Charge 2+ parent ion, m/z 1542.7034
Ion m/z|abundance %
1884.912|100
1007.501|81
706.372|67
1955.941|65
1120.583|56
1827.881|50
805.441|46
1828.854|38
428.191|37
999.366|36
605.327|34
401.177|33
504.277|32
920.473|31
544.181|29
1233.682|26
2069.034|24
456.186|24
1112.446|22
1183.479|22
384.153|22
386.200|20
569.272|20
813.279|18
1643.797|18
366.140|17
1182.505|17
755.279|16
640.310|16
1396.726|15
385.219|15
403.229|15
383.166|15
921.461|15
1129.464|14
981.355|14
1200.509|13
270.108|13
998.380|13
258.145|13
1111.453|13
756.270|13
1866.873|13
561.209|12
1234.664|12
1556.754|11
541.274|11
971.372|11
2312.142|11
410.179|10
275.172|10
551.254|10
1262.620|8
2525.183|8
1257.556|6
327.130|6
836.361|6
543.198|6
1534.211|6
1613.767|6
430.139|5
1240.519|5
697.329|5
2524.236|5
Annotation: {"y2-NH3": 258.145, "internal PDG": 270.108, "y2": 275.172, "b3-NH3": 327.130, "b4-H2O": 383.166, "b4-NH3": 384.153, "y3-H2O": 385.219, "y3-NH3": 386.200, "b4": 401.177, "y3": 403.229, "internal GC[Carbamidomethyl]PD": 430.139, "internal PDGW": 456.186, "y4": 504.277, "b5-H2O": 543.198, "b5-NH3": 544.181, "b5": 561.209, "internal PDGWL": 569.272, "y5": 605.327, "internal PDGWLA": 640.310, "y6": 706.372, "b7-H2O": 755.279, "b7-NH3": 756.270, "y7": 805.441, "b8-NH3": 813.279, "y8": 920.473, "b9-H2O": 998.380, "b9-NH3": 999.366, "y9": 1007.501, "b10-H2O": 1111.453, "b10-NH3": 1112.446, "y10": 1120.583, "b10": 1129.464, "b11-H2O": 1182.505, "b11-NH3": 1183.479, "b11": 1200.509, "y11": 1233.682, "b12-NH3": 1240.519, "b12": 1257.556, "y23²⁺": 1262.620, "y12": 1396.726, "p-NH3²⁺": 1534.211, "y13": 1556.754, "y14": 1643.797, "y16": 1827.881, "y17-H2O": 1866.873, "y17": 1884.912, "y18": 1955.941, "y19": 2069.034, "y21": 2312.142, "y23": 2524.236}
Match: QNTGC[Carbamidomethyl]PDGWLAGPSSC[Carbamidomethyl]YLLSDVTTTQQK, 99%
Modifications: carbamidomethylation on C5 and carbamidomethylation on C16 | Elemental formula: C130H202N36O47S2 | Calculated monoisotopic mass: 3083.3965 Da | Matched intensity: 86% | Source protein: SRCR domain-containing protein (DPMN_026700, A0A9D4LT44) | Position in protein: 149-176 | Protein's organism: Dreissena polymorpha | Neutral mass: 3083.392 Da | Residues the ladder does not order: Q1-G4, P6-D7, G8-W9, P13-S14, Q27-K28

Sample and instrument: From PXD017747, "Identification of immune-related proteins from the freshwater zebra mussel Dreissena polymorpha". The sample was prepared from Dreissena polymorpha. Digestion was done with trypsin. Spectra were acquired on Q Exactive HF.